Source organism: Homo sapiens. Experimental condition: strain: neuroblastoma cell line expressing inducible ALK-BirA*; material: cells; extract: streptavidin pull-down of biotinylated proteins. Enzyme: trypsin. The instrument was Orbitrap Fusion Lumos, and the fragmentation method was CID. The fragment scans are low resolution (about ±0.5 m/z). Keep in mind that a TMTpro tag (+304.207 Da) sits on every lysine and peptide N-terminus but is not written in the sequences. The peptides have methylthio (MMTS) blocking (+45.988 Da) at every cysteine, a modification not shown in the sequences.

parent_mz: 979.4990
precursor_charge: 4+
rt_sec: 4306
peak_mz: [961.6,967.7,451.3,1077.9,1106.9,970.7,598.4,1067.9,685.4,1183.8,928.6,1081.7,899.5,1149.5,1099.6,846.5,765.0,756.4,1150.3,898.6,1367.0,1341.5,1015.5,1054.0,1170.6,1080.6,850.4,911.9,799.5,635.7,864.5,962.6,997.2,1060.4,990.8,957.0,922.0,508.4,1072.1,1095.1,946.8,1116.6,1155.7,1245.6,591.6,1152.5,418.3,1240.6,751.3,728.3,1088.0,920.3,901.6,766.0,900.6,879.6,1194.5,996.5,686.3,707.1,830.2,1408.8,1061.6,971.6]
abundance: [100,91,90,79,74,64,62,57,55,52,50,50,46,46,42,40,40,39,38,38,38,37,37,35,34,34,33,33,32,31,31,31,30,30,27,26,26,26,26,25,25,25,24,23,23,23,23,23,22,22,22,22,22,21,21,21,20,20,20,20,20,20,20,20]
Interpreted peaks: 451.3 y1; 598.4 y2; 685.4 y3; 756.4 y4; 799.5 y11^2+; 1367.0 y21^2+; 967.7 y23^3+; 996.5 y24^3+; 1170.6 y29^3+; 928.6 b6; 1015.5 b7; 508.4 b7^2+; 1408.8 b11; 1067.9 b17^2+; 1116.6 b18^2+; 1341.5 b22^2+; 686.3 y3 13C
Best hit: TQTPPVSPAPQPTEERLPSS(ph)PVYEDAASFK (0.55); or TQTPPVSPAPQPTEERLPS(ph)SPVYEDAASFK (0.15); or TQTPPVSPAPQPT(ph)EERLPSSPVYEDAASFK (0.05); or TQTPPVSPAPQPTEERLPSSPVY(ph)EDAASFK (0.05)
Too few site-determining ions to place the modification firmly.
Protein's organism: Homo sapiens
Neutral mass: 3913.967 Da